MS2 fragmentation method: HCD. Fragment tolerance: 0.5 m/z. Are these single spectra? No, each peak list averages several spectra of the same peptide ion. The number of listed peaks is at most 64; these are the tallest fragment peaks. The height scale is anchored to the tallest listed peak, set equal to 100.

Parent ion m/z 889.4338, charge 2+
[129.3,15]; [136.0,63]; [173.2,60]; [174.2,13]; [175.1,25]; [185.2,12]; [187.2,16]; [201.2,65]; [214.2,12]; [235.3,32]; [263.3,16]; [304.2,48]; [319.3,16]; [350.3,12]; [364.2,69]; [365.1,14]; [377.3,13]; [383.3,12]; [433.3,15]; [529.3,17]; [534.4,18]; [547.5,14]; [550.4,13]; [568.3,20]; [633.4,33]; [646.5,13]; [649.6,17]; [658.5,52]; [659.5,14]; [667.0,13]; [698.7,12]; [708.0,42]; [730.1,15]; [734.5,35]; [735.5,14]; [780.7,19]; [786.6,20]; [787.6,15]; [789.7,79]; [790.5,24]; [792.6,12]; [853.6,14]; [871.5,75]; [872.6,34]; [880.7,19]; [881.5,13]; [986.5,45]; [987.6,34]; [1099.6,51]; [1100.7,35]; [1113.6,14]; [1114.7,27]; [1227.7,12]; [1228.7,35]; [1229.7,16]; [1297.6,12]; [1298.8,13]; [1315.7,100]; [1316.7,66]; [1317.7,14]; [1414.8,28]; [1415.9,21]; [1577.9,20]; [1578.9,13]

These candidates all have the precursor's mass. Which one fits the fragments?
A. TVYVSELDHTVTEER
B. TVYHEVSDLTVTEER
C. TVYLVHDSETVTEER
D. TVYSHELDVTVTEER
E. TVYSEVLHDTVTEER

A fits best. For the b and y ions, the match counts are 20 for A, 12 for B, 12 for C, 12 for D and 16 for E.

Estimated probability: 0.99
Explained peaks:
| m/z | ion |
|---|---|
| 175.1 | y1+ |
| 304.2 | y2+ |
| 433.3 | y3+ |
| 534.4 | y4+ |
| 633.4 | y5+ |
| 734.5 | y6+ |
| 871.5 | y7+ |
| 986.5 | y8+ |
| 1099.6 | y9+ |
| 1228.7 | y10+ |
| 1315.7 | y11+ |
| 658.5 | y11++ |
| 1414.8 | y12+ |
| 708.0 | y12++ |
| 1577.9 | y13+ |
| 789.7 | y13++ |
| 201.2 | b2+ |
| 364.2 | b3+ |
| 550.4 | b5+ |
| 1297.6 | y11-H2O+ |
| 173.2 | a2+ |
| 880.7 | p-H2O++ |
| 136.0 | imm Y |
| 365.1 | b3+ isotope |
| 735.5 | y6+ isotope |
| 872.6 | y7+ isotope |
| 987.6 | y8+ isotope |
| 1100.7 | y9+ isotope |
| 1229.7 | y10+ isotope |
| 1316.7 | y11+ isotope |
| 1415.9 | y12+ isotope |
| 1578.9 | y13+ isotope |